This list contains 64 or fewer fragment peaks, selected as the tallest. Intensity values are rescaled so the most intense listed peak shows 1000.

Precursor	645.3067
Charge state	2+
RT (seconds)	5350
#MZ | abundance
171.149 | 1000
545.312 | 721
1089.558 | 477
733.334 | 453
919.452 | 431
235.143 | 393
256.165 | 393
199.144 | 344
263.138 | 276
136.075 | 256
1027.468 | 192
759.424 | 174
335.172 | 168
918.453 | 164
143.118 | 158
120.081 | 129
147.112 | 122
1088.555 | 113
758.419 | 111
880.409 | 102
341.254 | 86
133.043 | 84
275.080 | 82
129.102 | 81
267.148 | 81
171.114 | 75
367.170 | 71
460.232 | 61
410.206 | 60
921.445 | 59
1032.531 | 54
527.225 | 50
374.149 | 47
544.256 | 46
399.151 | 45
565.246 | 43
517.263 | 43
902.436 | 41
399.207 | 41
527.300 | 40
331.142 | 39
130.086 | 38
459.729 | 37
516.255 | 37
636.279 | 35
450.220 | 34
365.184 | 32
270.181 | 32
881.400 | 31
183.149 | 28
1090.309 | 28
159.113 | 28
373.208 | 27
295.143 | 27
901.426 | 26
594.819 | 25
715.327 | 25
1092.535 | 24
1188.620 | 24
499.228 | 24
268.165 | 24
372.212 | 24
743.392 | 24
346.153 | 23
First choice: YVFFPADDSTK
Confidence in the match: firm, 99%
Other candidates: none close
Formula: C61H84N12O19 | Mass error: +1.0 ppm | Explained intensity: 29% | Bonds covered: 7 of 10 | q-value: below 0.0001 | Organism: Bacillus atrophaeus | Stretches of unproven order: Y1-V2, D8-T10
What each peak is: 120.081: imm. F; 129.102: y1-H2O; 130.086: y1-NH3; 136.075: imm. Y; 147.112: y1; 235.143: a2; 263.138: b2; 367.170: y7 2+; 399.151: internal PADD; 410.206: b3; 450.220: y4; 565.246: y5; 636.279: y6; 715.327: y7-H2O; 733.334: y7; 880.409: y8; 1027.468: y9
Further peaks fit a co-eluting peptide: VVGLC(cam)NVPIGMK, 2+, precursor 643.85. Ions: 199.144: b2; 256.165: b3; 335.172: y3; 545.312: y5; 758.419: y7; 918.453: y8; 1088.555: y10

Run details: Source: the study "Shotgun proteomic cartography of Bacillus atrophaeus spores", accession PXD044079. Species sampled: Bacillus atrophaeus ATCC 9372. Conditions of this sample: strain: ATCC 9372; material: spores; extract: SDS-PAGE single band, trypsin digest. The peptides result from digestion with trypsin. Measurements were performed with Q Exactive HF as the instrument.